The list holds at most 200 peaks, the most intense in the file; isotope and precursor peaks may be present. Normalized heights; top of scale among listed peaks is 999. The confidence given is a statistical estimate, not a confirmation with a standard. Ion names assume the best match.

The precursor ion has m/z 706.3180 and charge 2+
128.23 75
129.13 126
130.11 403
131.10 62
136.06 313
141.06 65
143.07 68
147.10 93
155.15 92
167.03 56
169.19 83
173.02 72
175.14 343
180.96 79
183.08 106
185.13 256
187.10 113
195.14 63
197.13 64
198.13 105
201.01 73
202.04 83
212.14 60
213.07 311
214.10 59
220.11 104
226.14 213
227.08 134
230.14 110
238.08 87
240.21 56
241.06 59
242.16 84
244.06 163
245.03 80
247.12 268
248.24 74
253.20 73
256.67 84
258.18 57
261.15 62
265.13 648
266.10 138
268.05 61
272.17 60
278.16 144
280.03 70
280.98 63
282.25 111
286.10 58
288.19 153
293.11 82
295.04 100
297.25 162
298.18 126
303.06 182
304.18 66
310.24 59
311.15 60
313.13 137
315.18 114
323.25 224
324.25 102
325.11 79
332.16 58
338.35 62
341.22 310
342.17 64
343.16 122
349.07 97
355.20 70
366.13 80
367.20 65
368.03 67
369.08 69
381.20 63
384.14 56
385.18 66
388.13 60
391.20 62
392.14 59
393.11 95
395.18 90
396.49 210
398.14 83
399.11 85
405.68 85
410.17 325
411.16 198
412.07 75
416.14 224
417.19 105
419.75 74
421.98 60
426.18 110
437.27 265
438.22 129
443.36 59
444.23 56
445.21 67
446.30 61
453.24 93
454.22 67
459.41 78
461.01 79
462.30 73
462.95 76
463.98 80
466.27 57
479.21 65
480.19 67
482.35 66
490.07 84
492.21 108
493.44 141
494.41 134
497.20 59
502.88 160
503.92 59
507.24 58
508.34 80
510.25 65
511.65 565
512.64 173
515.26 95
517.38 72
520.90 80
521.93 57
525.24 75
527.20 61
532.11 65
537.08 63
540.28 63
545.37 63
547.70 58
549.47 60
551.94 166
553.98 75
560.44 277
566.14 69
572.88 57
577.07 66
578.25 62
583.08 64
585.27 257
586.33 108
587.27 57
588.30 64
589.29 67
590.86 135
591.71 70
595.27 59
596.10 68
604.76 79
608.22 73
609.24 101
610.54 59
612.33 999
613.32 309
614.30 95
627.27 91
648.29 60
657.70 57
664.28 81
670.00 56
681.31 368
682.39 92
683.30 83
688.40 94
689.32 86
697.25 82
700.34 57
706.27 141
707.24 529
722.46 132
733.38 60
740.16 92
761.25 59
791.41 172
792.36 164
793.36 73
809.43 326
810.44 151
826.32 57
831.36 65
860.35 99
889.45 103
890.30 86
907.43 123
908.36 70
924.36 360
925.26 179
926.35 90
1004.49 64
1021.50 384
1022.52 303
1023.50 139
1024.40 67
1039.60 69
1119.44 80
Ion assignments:
- 612.33: y5
- 265.13: a2
- 511.65: y8++ or y9-H3PO4++
- 1021.50: y9-H3PO4
- 681.31: y6-H3PO4
- 924.36: y8-H3PO4
- 175.14: y1
- 809.43: y7-H3PO4
- 136.06: Y immonium
- 341.22: y6-H3PO4++
- 613.32: y5 iso1
- 560.44: y9++
- 416.14: y3
- 303.06: y2
- 925.26: y8-H3PO4 iso1
- 810.44: y7-H3PO4 iso1
- 907.43: y7
- 515.26: y4
- 682.39: y6-H3PO4 iso1
- 398.14: y3-H2O
- 697.25: precursor-H2O++
- 293.11: b2
- 1119.44: y9
- 908.36: y7 iso1
- 1004.49: y8-H2O
First choice: EYPDQS(ph)PVLQR
P(correct): 0.99
Modifications: phosphorylation on S6 | Protein's organism: Mus musculus | Observed mass: 1410.621 Da

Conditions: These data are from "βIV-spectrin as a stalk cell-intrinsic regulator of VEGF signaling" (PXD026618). This one is from Mus musculus. Mass spectrometer used: Orbitrap Fusion Lumos. The fragment scans are low resolution (about ±0.5 m/z).